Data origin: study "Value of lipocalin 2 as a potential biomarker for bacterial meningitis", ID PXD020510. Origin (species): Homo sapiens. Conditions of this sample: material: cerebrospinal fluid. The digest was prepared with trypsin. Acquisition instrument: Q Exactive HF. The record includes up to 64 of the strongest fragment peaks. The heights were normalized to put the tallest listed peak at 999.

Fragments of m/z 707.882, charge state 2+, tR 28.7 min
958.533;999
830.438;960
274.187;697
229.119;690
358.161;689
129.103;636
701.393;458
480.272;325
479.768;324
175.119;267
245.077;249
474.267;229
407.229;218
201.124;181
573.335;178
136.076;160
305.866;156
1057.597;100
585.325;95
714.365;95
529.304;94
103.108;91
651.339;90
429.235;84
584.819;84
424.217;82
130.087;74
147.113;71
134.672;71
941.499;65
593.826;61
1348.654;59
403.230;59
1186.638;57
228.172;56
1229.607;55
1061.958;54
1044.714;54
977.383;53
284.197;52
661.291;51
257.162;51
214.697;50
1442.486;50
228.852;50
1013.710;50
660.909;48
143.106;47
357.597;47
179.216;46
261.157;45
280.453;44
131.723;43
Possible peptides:
  LDEVKEQVAEVR, probability 0.99
Mods: none
Molecular formula: C60H103N17O22
Matched intensity: 74%
Cleavages seen: 11 of 11
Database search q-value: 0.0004
Order taken from the database: none
Peak annotations:
175.119 y1
201.124 a2
228.172 internal VK
229.119 b2
245.077 internal DE
257.162 y2-NH3
274.187 y2
358.161 b3
403.230 y3
474.267 y4
479.768 y8^2+
480.272 y8^2+ M+1
529.304 y9^2+
573.335 y5
584.819 y10-H2O^2+
585.325 b5
593.826 y10^2+
651.339 y11^2+
701.393 y6
714.365 b6
830.438 y7
941.499 b8
958.533 y8
1057.597 y9
1186.638 y10